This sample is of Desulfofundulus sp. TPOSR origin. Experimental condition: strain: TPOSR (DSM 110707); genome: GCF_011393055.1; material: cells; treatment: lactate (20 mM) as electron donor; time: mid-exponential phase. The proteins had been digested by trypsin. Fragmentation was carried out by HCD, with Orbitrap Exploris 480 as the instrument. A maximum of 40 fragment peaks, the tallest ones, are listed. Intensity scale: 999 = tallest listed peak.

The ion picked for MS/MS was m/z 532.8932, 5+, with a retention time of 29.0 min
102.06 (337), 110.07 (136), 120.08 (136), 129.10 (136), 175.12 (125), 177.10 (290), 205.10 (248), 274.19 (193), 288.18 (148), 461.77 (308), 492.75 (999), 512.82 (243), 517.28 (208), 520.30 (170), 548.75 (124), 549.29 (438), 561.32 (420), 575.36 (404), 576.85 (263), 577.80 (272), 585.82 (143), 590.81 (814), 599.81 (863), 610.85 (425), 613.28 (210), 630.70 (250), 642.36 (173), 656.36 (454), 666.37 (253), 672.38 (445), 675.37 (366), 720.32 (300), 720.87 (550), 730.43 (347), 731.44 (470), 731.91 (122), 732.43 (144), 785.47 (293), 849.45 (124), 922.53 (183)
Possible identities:
1. IRREGQEDLTLEVAQHLGNNIVR (confident, 99%)
Elemental formula: C112H190N38O37
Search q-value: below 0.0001
Neutral mass: 2659.430 Da
Matched peaks:
102.06 337 immonium E
110.07 136 immonium H
120.08 136 unknown
129.10 136 unknown
175.12 125 y(1)+
177.10 290 unknown
205.10 248 unknown
274.19 193 y(2)+
288.18 148 unknown
461.77 308 y(8)++
492.75 999 b(8)++
512.82 243 unknown
517.28 208 y(9)-NH3++
520.30 170 unknown
548.75 124 unknown
549.29 438 b(9)++
561.32 420 y(10)++
575.36 404 unknown
576.85 263 unknown
577.80 272 unknown
585.82 143 unknown
590.81 814 b(10)-H2O++
599.81 863 b(10)++
610.85 425 y(11)++
613.28 210 unknown
630.70 250 unknown
642.36 173 unknown
656.36 454 b(11)++
666.37 253 y(12)-H2O++
672.38 445 y(6)+
675.37 366 y(12)++
720.32 300 unknown
720.87 550 unknown
730.43 347 unknown
731.44 470 unknown
731.91 122 y(13)++
732.43 144 unknown
785.47 293 y(7)+
849.45 124 unknown
922.53 183 y(8)+